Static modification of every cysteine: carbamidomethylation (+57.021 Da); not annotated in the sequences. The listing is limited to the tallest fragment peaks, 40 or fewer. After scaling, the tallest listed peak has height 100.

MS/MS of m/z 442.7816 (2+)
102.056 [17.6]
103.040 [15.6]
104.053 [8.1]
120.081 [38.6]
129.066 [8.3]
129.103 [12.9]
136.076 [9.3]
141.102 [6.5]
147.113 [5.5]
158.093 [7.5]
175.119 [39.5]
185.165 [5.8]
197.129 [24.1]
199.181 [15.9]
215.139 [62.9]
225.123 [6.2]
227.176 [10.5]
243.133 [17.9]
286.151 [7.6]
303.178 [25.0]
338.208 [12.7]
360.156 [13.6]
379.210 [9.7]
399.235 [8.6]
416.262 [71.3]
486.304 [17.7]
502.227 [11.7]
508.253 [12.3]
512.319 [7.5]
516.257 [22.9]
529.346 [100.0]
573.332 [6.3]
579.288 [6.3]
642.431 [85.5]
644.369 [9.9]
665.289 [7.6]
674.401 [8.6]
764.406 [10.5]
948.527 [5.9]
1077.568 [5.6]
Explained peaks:
175.119  y1 +R
303.178  y2 +Q
416.262  y3 +L
529.346  y4 +L
642.431  y5 +I
243.133  b2 +EI
158.093  y1-NH3
286.151  y2-NH3
399.235  y3-NH3
512.319  y4-NH3
225.123  b2-H2O
338.208  b3-H2O
102.056  a1
215.139  a2
199.181  internal-II-CO
227.176  internal-II
Peptide call: EIILLQR (0.50) / ELLILQR (0.50)
Measured neutral mass: 883.549 Da

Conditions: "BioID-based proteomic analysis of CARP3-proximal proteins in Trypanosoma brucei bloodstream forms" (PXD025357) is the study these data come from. Sample from Trypanosoma brucei. The sample: material: cells; time: bloodstream form. Enzymatic digestion was performed using trypsin. Spectra were acquired on Q Exactive. Fragments with a clear isotope pattern were recalculated as singly charged ions.